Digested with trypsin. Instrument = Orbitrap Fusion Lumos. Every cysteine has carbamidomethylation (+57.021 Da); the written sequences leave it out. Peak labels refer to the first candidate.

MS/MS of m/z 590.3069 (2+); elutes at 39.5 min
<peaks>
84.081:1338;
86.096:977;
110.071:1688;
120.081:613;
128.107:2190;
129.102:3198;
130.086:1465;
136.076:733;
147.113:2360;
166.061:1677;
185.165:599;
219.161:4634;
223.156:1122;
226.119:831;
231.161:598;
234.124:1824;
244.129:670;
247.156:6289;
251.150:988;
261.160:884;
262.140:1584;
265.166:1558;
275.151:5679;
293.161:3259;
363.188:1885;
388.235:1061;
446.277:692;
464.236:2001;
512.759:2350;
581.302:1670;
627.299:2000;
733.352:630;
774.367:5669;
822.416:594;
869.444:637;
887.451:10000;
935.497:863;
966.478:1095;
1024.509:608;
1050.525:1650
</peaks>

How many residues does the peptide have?
9 residues in total.

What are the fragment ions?
y1 +K 147.11 | y2 +D 262.14 | y3 +T 363.19 | y4 +T 464.24 | y5 +Y 627.30 | y6 +F 774.37 | y7 +I 887.45 | y8 +H 1024.51 | y8(2+) 512.76 | b2 +(+42.01)-IH 293.16 | y1-18 129.10 | y1-17 130.09 | y2-18 244.13 | y7-18 869.44 | b2-18 275.15 | b3-18 388.24 | a1 128.11 | a2 265.17 | parent-18(2+) 581.30 | internal HI-28 223.16 | internal HI 251.15 | internal IF 261.16 | K-17 immonium 84.08 | L/I immonium 86.10 | H immonium 110.07 | F immonium 120.08 | Y immonium 136.08

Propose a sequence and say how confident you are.
(+42.01)-IHIFYTTDK
Assignment confidence: probable

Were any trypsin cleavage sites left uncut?
The peptide contains none.